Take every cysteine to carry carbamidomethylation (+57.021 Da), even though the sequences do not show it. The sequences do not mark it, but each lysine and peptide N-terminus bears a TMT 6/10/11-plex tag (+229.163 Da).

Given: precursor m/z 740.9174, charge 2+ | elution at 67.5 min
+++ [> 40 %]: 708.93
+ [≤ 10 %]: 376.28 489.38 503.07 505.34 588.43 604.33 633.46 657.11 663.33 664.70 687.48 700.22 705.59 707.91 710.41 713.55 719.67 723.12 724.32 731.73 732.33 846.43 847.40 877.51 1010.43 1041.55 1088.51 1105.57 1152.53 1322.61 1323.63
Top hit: VQM(ox)MLQEK, 80%; else VQMM(ox)LQEK, 10%
These differ only in where the modification sits.
Protein match: Nesprin-2 (SYNE2, Q8WXH0)
Observed mass: 1479.820 Da
Assignments (best match): [(376.28, "y1"), (731.73, "p-H2O 2+"), (1105.57, "b7")]

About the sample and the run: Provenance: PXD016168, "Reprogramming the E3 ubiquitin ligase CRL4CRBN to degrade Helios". Material from Homo sapiens was analysed. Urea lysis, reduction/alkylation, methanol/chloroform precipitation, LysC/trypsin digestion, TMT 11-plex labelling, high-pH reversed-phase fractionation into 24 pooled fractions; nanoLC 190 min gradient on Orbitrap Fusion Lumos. Sample conditions: run type: fraction series; strain: Jurkat; material: cells; health: T-cell acute lymphoblastic leukemia cell line; time: 4 hours; tmt channels: vehicle (DMSO) x3, ALV1 1 µM, ALV2 1 µM; fraction: 6. Cleavage enzyme: trypsin. Acquisition: CID on Orbitrap Fusion Lumos. Fragment m/z values are accurate only to about 0.5.